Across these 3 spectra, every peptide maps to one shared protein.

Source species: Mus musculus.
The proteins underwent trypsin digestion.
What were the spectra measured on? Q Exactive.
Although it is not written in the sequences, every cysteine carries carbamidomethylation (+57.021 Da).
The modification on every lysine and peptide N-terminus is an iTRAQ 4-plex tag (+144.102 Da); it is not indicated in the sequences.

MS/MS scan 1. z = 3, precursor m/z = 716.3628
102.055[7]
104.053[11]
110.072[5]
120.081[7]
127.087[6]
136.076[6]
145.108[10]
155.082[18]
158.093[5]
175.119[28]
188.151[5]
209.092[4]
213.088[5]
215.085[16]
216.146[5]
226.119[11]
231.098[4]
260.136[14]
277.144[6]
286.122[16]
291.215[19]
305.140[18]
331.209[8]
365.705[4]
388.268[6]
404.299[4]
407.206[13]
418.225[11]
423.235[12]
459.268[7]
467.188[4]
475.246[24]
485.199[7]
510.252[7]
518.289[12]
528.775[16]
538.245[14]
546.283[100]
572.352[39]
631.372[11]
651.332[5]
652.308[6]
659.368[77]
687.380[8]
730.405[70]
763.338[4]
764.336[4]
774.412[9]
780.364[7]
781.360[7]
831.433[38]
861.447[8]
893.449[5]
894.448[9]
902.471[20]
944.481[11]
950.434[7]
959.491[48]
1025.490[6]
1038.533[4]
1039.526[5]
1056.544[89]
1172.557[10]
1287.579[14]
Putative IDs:
#1 CIGAIAMTEPGAGSDLQGVR - firm, 99%
Matched peaks:
| m/z | ion |
|---|---|
| 102.055 | imm. E |
| 104.053 | imm. M |
| 127.087 | int(PG-28) |
| 145.108 | cleaved tag |
| 155.082 | int(PG) |
| 158.093 | y1-17 |
| 175.119 | y1 |
| 213.088 | int(TE-18) |
| 226.119 | int(PGA) |
| 231.098 | int(TE) |
| 277.144 | a1 |
| 305.140 | b1 |
| 331.209 | y3 |
| 418.225 | b2 |
| 459.268 | y4 |
| 475.246 | b3 |
| 485.199 | int(PGAGSD) |
| 518.289 | a4 |
| 528.775 | y11^2+ |
| 546.283 | b4 |
| 572.352 | y5 |
| 631.372 | a5 |
| 659.368 | b5 |
| 687.380 | y6 |
| 730.405 | b6 |
| 774.412 | y7 |
| 831.433 | y8 |
| 861.447 | b7 |
| 902.471 | y9 |
| 944.481 | b8-18 |
| 959.491 | y10 |
| 1038.533 | y11-18 |
| 1039.526 | y11-17 |
| 1056.544 | y11 |

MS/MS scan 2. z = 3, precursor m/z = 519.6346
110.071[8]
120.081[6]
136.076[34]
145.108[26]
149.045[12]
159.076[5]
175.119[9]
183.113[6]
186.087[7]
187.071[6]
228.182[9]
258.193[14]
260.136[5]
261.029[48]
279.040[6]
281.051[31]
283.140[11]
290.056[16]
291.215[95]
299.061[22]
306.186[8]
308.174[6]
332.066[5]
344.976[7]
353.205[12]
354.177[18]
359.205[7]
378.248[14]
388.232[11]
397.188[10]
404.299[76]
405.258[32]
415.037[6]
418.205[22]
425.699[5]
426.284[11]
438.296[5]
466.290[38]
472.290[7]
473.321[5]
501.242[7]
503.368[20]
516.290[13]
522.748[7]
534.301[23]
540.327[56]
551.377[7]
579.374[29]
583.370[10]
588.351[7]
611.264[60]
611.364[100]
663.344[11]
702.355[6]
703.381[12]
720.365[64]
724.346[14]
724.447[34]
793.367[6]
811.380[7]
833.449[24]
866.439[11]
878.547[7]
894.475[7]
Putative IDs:
#1 LPANALLGEENK - firm, 99%
Matched peaks:
| m/z | ion |
|---|---|
| 145.108 | cleaved tag |
| 159.076 | int(GE-28) |
| 186.087 | int(AN) |
| 187.071 | int(GE) |
| 258.193 | b1 |
| 283.140 | int(PAN) |
| 291.215 | y1 |
| 354.177 | int(PANA) |
| 388.232 | y2-17 |
| 405.258 | y2 |
| 426.284 | b3 |
| 516.290 | y3-18 |
| 534.301 | y3 |
| 540.327 | b4 |
| 583.370 | a5 |
| 611.364 | b5 |
| 663.344 | y4 |
| 702.355 | y5-18 |
| 720.365 | y5 |
| 724.447 | b6 |
| 833.449 | y6 |

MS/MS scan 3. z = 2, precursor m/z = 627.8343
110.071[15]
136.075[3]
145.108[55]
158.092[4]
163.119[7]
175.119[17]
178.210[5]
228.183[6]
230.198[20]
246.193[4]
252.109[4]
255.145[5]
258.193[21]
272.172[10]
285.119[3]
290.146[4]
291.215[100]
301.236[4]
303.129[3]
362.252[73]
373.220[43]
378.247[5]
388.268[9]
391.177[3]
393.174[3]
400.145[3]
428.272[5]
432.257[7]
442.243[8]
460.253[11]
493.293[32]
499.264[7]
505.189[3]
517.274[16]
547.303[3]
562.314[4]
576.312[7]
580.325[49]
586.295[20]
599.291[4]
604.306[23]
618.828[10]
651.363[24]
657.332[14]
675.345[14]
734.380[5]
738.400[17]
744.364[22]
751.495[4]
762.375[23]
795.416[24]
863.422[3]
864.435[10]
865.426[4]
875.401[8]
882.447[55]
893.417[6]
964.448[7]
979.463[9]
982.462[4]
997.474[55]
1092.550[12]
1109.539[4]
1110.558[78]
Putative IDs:
#1 LDSGSASMAK - firm, 99%
Matched peaks:
| m/z | ion |
|---|---|
| 145.108 | cleaved tag |
| 230.198 | a1 |
| 258.193 | b1 |
| 291.215 | y1 |
| 303.129 | int(SGSA) |
| 362.252 | y2 |
| 373.220 | b2 |
| 432.257 | a3 |
| 442.243 | b3-18 |
| 460.253 | b3 |
| 493.293 | y3 |
| 499.264 | b4-18 |
| 517.274 | b4 |
| 562.314 | y4-18 |
| 576.312 | a5 |
| 580.325 | y4 |
| 586.295 | b5-18 |
| 604.306 | b5 |
| 618.828 | parent-18^2+ |
| 651.363 | y5 |
| 657.332 | b6-18 |
| 675.345 | b6 |
| 734.380 | a7 |
| 738.400 | y6 |
| 744.364 | b7-18 |
| 762.375 | b7 |
| 795.416 | y7 |
| 864.435 | y8-18 |
| 865.426 | y8-17 |
| 875.401 | b8-18 |
| 882.447 | y8 |
| 893.417 | b8 |
| 964.448 | b9 |
| 979.463 | y9-18 |
| 997.474 | y9 |

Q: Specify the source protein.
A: Long-chain specific acyl-CoA dehydrogenase, mitochondrial (Acadl, P51174).

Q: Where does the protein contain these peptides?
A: CIGAIAMTEPGAGSDLQGVR (166-185), LPANALLGEENK (268-279), LDSGSASMAK (360-369).

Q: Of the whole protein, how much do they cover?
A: Coverage = 42/430 residues = 10%.